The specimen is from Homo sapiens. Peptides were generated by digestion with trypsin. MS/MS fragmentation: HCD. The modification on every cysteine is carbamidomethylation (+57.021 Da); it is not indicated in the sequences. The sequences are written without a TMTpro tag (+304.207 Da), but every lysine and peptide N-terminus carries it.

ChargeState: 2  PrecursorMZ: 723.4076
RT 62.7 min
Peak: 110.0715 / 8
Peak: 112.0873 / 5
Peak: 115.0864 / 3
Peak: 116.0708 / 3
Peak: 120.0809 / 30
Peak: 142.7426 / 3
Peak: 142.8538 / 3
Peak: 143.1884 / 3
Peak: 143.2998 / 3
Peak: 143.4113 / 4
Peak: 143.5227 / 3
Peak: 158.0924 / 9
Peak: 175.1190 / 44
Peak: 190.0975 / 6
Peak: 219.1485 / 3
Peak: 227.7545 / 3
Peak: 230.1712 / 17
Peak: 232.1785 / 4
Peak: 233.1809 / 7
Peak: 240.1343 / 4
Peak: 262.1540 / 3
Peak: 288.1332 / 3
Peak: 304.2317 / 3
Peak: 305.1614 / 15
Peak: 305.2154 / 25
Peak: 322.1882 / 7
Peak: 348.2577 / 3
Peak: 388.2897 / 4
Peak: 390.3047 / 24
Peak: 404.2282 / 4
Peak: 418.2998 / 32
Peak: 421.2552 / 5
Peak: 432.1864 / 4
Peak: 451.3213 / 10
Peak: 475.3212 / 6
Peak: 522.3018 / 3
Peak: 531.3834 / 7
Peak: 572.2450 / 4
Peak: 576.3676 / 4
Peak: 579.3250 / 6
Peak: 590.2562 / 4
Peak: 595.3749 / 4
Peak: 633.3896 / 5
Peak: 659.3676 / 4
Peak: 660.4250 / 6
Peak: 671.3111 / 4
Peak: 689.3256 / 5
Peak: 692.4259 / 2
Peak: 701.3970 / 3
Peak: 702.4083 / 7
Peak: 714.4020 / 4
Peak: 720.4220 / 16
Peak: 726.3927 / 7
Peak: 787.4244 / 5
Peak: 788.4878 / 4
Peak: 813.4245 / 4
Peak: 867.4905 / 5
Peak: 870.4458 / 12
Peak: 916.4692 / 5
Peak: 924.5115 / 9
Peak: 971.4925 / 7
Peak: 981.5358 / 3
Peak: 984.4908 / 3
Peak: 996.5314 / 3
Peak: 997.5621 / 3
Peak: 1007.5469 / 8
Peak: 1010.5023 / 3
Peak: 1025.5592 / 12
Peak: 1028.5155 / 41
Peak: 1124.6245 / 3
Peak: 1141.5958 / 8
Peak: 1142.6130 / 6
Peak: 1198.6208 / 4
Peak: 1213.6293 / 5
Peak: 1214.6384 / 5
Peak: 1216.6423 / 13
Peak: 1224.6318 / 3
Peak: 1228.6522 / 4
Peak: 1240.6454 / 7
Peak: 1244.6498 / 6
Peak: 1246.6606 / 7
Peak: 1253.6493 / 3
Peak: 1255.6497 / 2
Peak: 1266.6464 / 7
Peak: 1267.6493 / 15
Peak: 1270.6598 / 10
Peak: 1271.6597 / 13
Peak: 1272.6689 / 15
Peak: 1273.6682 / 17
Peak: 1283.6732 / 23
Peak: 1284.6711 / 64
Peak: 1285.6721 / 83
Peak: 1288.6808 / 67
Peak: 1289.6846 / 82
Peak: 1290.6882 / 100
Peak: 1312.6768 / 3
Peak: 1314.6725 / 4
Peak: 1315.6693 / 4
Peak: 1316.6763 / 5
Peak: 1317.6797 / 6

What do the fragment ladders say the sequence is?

From precursor m/z 723.4076 and charge 2+, the neutral mass comes to 1444.801 Da.

y-ion ladder, read starting at the C-terminus, from H2O plus a proton (19.018):
y1 175.1190: +156.1012 = R
y2 322.1882: +147.0692 = F
y3 421.2552: +99.0670 = V
y4 522.3018: +101.0466 = T
y5 579.3250: +57.0232 = G
y6 726.3927: +147.0677 = F
y7 813.4245: +87.0318 = S
y8 870.4458: +57.0213 = G
y9 971.4925: +101.0467 = T
y10 1028.5155: +57.0230 = G
Interval from the last y ion to the full peptide (MH+): 417.29 = L/I with the terminal +304.21

b series, read from the N-terminus, starting from a proton (1.007):
b1 418.2998: +417.2925 = L/I with the terminal +304.21
b2 475.3212: +57.0214 = G
b3 576.3676: +101.0464 = T
b4 633.3896: +57.0220 = G
b5 720.4220: +87.0324 = S
b6 867.4905: +147.0685 = F
b7 924.5115: +57.0210 = G
b8 1025.5592: +101.0477 = T
b9 1124.6245: +99.0653 = V
What remains between the final b ion and the whole peptide (MH+, less water)? 303.17 = a gap that fits F + R (order open)

With a calculated mass of 1444.800 Da, IGTGSFGTVFR is the matched peptide. Caveat: nothing in these steps tells L from I.

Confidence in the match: near certain
Ions assigned: {"175.1190": "y1+", "1028.5155": "y10+", "418.2998": "b1+", "120.0809": "imm F", "305.2154": "cleaved tag", "390.3047": "a1+", "720.4220": "b5+", "305.1614": "y2-NH3+", "1025.5592": "b8+", "870.4458": "y8+", "158.0924": "y1-NH3+", "924.5115": "b7+", "1007.5469": "b8-H2O+", "971.4925": "y9+", "702.4083": "b5-H2O+", "726.3927": "y6+", "322.1882": "y2+", "579.3250": "y5+", "475.3212": "b2+", "633.3896": "b4+", "421.2552": "y3+", "867.4905": "b6+", "112.0873": "imm R-NH3", "576.3676": "b3+", "714.4020": "p-H2O++", "813.4245": "y7+", "404.2282": "y3-NH3+", "1010.5023": "y10-H2O+", "997.5621": "a8+", "522.3018": "y4+", "1124.6245": "b9+", "692.4259": "a5+"}